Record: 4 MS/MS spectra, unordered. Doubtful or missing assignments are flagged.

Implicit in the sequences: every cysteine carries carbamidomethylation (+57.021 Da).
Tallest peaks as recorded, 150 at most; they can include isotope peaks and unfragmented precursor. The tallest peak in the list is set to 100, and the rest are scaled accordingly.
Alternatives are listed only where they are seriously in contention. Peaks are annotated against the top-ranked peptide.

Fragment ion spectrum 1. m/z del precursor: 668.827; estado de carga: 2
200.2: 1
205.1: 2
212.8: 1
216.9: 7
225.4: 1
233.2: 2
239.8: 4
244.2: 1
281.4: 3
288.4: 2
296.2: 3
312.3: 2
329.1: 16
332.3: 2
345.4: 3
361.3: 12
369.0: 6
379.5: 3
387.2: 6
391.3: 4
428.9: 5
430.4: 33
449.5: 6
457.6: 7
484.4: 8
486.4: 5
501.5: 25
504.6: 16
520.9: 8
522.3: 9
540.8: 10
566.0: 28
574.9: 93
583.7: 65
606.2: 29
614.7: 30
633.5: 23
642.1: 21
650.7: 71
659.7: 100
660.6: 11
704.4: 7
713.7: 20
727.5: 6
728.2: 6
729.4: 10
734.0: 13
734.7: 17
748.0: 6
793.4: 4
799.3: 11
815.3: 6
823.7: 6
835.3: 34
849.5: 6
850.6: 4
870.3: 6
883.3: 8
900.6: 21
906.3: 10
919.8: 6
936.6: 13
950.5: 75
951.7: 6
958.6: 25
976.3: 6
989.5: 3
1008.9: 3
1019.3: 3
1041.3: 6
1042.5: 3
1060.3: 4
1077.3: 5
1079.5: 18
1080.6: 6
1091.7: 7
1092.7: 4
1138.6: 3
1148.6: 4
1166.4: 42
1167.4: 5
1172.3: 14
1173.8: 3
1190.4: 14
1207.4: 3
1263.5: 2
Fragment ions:
* 361.3 = y3
* 369.0 = b4-H2O
* 387.2 = b4
* 574.9 = y10-H2O++
* 583.7 = y10++
* 633.5 = y5
* 659.7 = p-H2O++
* 704.4 = b7
* 815.3 = b8-H2O
* 835.3 = y7
* 950.5 = y8
* 951.7 = y8 13C
* 958.6 = b9-H2O
* 976.3 = b9
* 1077.3 = b10
* 1079.5 = y9
* 1080.6 = y9 13C
* 1148.6 = y10-H2O
* 1166.4 = y10
* 1167.4 = y10 13C
* 1172.3 = b11-H2O
* 1190.4 = b11
Potential peptides:
* GLSEDTTEE[Methyl]TLK - highly likely, 90%
Molecular formula: C55H93N13O25; Intensity explained: 49%; Cleavages seen: 8 of 11; Neutral mass: 1335.639 Da

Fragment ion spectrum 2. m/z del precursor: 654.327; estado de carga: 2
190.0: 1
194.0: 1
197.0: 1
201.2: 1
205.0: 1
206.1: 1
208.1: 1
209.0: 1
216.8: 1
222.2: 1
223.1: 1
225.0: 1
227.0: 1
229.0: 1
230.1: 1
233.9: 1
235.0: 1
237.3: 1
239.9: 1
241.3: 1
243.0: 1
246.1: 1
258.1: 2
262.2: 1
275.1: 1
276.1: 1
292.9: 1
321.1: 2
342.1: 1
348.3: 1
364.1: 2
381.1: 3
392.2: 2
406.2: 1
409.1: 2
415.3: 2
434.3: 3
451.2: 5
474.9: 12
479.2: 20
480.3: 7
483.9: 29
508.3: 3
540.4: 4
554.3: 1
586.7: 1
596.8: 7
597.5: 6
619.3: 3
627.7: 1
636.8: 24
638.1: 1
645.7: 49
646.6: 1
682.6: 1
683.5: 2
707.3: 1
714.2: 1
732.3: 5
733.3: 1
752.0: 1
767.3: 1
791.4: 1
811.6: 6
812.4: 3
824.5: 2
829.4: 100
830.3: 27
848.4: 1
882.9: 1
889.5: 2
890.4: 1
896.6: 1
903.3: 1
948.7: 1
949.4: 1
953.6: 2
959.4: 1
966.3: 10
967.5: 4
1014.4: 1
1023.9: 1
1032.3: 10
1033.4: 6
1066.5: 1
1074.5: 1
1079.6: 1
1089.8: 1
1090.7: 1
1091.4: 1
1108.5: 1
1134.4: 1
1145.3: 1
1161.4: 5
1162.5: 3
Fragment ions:
* 258.1 = y2-H2O
* 415.3 = y7++
* 451.2 = a4
* 474.9 = y8-H2O++
* 479.2 = b4
* 480.3 = b4 13C
* 483.9 = y8++
* 540.4 = y9++
* 596.8 = y10++
* 645.7 = p-H2O++
* 829.4 = y7
* 830.3 = y7 13C
* 889.5 = b8
* 890.4 = b8 13C
* 966.3 = y8
* 967.5 = y8 13C
* 1032.3 = b9
* 1033.4 = b9 13C
* 1161.4 = b10
* 1162.5 = b10 13C
Potential peptides:
* DLLHPSPEE[Methyl]EK - more likely than not, 75%
* DLLHPSPE[Methyl]EEK - less likely, 15%
These differ only in where the modification sits.
Neutral mass: 1306.639 Da

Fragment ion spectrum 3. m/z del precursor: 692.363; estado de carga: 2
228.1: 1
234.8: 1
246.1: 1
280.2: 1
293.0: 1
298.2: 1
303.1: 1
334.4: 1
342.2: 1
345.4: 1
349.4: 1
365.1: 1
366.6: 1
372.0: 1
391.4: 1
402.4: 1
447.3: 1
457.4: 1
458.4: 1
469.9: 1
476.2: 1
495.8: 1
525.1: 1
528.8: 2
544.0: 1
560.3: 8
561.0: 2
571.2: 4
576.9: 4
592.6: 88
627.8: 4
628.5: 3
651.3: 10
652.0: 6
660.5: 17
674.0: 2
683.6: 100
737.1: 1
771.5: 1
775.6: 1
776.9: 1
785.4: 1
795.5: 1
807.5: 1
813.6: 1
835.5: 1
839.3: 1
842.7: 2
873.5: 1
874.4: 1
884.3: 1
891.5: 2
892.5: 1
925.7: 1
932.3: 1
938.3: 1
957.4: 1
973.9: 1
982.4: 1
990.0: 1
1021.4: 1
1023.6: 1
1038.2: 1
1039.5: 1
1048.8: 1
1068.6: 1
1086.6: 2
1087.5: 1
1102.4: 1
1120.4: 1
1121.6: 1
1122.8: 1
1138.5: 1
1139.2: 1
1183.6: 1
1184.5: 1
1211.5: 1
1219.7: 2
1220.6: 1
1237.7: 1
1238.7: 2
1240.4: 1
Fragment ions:
* 571.2 = y5
* 592.6 = y10++
* 627.8 = y11++
* 683.6 = p-H2O++
* 1086.6 = y9
* 1087.5 = y9 13C
Potential peptides:
* EAPPM[Oxidation]E[Methyl]KPEVVK - more likely than not, 80%
* EAPPM[Oxidation]EKPE[Methyl]VVK - less likely, 5%
* another sequence or form - less likely, 15%
These differ only in where the modification sits.
Neutral mass: 1382.711 Da

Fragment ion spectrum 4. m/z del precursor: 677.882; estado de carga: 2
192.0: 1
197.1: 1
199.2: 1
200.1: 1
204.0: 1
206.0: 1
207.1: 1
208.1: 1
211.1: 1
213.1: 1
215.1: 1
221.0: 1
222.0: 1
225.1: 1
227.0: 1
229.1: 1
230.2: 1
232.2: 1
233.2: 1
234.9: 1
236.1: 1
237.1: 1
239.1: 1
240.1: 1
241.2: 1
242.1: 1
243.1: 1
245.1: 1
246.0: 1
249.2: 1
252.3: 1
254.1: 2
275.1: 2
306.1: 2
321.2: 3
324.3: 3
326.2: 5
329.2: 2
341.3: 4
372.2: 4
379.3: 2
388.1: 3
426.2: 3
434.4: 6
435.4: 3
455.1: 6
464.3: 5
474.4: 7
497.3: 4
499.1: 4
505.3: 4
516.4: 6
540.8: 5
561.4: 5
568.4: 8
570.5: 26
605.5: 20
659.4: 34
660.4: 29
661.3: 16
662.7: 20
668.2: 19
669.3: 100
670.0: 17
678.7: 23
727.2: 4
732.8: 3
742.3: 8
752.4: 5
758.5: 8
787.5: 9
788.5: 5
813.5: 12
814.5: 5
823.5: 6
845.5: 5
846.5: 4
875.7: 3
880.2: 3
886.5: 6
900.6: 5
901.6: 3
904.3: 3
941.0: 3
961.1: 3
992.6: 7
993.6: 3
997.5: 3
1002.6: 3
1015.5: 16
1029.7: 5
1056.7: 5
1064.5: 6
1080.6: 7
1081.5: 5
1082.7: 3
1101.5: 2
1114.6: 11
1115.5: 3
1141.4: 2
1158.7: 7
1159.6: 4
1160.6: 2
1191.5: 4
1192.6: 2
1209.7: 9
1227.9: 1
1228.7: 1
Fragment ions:
* 275.1 = y2
* 326.2 = b3
* 329.2 = y3-NH3
* 474.4 = y4
* 568.4 = b5
* 669.3 = p-H2O++
* 752.4 = b7
* 787.5 = y7
* 788.5 = y7 13C
* 900.6 = y8
* 901.6 = y8 13C
* 1029.7 = y9
* 1080.6 = b10
* 1081.5 = b10 13C
* 1158.7 = y10
* 1159.6 = y10 13C
Potential peptides:
* [Delta:H(2)C(2)]-VAEELALEQAKK - highly likely, 90%
Intensity explained: 28%; Cleavages seen: 7 of 11; Neutral mass: 1353.749 Da

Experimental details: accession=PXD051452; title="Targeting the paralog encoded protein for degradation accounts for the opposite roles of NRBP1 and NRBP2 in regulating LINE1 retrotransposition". Material from Homo sapiens was analysed. Proteolysis was carried out with trypsin. Expect fragment mass errors of up to 0.5 m/z.